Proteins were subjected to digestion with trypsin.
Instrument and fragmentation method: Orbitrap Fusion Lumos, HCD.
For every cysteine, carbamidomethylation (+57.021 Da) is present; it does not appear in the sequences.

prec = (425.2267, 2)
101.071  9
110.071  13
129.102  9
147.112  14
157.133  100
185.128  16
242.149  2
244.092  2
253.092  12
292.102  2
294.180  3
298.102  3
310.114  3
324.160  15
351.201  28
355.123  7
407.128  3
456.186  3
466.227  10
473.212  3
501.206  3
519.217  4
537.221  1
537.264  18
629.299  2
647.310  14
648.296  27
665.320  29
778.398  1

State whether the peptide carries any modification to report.
No, none to report.

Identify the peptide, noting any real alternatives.
AIQADGFK
Posterior probability: 0.99

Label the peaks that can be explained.
y1 = 147.11, y2 = 294.18, y3 = 351.20, y4 = 466.23, y5 = 537.26, y6 = 665.32, y7 = 778.40, b2 = 185.13, y1-H2O = 129.10, y6-H2O = 647.31, y6-NH3 = 648.30, y6-H2O++ = 324.16, a2 = 157.13, internal IQ = 242.15, internal ADG = 244.09, imm Q = 101.07

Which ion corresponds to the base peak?
You are looking at a2 at m/z 157.133, which corresponds to the first 2 residues (AI), charge 1+, minus CO.

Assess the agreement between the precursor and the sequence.
Error -0.4 ppm vs. calculated m/z 425.2269.